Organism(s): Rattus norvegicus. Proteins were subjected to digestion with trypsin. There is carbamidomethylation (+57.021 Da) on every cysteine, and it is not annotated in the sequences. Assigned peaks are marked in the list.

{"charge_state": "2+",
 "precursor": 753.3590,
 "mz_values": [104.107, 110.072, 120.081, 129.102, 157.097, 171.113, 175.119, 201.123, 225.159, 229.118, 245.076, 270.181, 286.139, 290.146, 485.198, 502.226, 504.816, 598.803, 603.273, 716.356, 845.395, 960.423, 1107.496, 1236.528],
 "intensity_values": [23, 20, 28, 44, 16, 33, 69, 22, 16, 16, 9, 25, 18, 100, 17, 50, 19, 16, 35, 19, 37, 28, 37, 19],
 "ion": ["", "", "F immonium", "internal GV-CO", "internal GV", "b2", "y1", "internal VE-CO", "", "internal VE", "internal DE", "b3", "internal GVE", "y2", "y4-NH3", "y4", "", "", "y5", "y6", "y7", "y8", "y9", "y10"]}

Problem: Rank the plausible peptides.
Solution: {"LGVEFDEITPDDR": "very high"}

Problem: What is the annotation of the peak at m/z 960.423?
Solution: For m/z 960.423, the assignment is y8: the last 8 residues (DEITPDDR), charge 1+.

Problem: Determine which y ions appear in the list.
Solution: y1, y2, y4, y5, y6, y7, y8, y9 and y10.

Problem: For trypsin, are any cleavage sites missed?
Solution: None.